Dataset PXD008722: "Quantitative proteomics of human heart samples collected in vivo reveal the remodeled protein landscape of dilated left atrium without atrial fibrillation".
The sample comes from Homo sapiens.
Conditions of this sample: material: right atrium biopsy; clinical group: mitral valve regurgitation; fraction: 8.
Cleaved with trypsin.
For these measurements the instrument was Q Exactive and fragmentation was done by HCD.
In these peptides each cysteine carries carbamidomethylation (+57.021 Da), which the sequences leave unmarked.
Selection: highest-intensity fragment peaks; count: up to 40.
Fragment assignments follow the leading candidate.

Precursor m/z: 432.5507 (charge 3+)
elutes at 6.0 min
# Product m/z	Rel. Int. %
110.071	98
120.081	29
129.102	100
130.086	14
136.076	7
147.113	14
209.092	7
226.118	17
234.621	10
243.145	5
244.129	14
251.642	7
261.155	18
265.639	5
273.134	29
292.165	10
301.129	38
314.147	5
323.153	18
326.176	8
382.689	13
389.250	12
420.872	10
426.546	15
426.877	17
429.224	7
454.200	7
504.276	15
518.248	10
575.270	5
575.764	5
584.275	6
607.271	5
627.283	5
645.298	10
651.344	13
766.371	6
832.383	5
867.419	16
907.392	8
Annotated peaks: [(129.102, "y(1)-H2O"), (110.071, "immonium H"), (301.129, "b(2)"), (273.134, "a(2)"), (120.081, "immonium F"), (323.153, "b(5)^2"), (261.155, "y(2)"), (426.877, "prec-NH3^3"), (867.419, "y(7)"), (504.276, "y(4)"), (426.546, "prec-H2O^3"), (130.086, "y(1)-NH3"), (244.129, "y(2)-NH3"), (147.113, "y(1)"), (651.344, "y(5)"), (389.250, "y(3)"), (292.165, "internal-YK"), (518.248, "b(8)^2"), (645.298, "b(5)"), (326.176, "y(5)^2"), (907.392, "b(7)"), (136.076, "immonium Y"), (454.200, "b(7)^2"), (429.224, "b(3)"), (766.371, "y(6)"), (243.145, "y(2)-H2O"), (575.270, "b(9)^2"), (265.639, "b(4)^2"), (627.283, "b(5)-H2O"), (314.147, "b(5)-H2O^2")]
Best candidate: HYKTDFDKNK [very strong]
Theoretical neutral mass: 1294.6306 Da | Precursor mass error: -0.3 ppm | Protein match: Isocitrate dehydrogenase [NADP], mitochondrial (IDH2, P48735) | Order taken from the database: H1-Y2